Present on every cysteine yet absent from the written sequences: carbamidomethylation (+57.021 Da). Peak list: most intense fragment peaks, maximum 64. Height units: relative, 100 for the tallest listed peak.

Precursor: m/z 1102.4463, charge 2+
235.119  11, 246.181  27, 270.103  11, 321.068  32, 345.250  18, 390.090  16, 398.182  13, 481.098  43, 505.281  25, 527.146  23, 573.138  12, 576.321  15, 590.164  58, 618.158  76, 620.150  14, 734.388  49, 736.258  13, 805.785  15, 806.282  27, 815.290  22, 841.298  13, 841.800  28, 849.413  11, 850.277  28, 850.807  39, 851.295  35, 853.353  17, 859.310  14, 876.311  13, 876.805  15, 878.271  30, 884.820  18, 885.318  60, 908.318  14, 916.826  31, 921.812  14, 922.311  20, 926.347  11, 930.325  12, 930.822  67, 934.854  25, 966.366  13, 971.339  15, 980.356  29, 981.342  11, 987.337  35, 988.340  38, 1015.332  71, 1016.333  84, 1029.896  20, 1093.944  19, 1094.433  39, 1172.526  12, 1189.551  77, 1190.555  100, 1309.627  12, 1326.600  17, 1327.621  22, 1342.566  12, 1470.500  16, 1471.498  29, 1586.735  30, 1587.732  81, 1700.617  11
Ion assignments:
ion	m/z
y2 +VK	246.181
y3 +V	345.250
y4 +C	505.281
y5 +A	576.321
y7 +GT	734.388
y8 +D	849.413
y11 +PNE	1189.551
y12 +H	1326.600
y14 +PY	1586.735
b2 +CC	321.068
b3 +C	481.098
b4 +H	618.158
b6 +PY	878.271
b7 +H	1015.332
b11	1470.500
b15++	930.325
y11-NH3	1172.526
b13-H2O++	805.785
b13-NH3++	806.282
b14-H2O++	841.298
b14-NH3++	841.800
b15-NH3++	921.812
b16-NH3++	971.339
a4	590.164
a6	850.277
a7	987.337
int(HPY)	398.182
b15-NH3++ isotope	922.311
a7 isotope	988.340
b7 isotope	1016.333
y11 isotope	1190.555
Interpretation: CCCHPYHPNEDGTACVVK
Probability correct: 99%
Alternative assignments: none close
Mods: only the fixed ones
Molecular formula: C89H134N28O30S4
Theoretical neutral mass: 2202.8704 Da
Error: +3.5 ppm
Matched intensity: 57%
Bonds covered: 11 of 17
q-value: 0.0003
Observed mass: 2202.878 Da

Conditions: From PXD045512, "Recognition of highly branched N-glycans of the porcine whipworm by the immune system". Sampled organism(s): Trichuris suis. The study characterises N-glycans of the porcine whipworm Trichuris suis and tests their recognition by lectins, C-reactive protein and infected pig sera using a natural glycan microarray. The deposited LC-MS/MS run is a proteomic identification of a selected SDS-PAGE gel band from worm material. SDS-PAGE band excised, reduced, alkylated, in-gel trypsin digestion; nano-LC on Acclaim PepMap C18 (25 cm) with acetonitrile/formic acid gradient; Q Exactive HF Orbitrap, positive mode, top-10 HCD data-dependent acquisition. The proteins were cleaved with trypsin.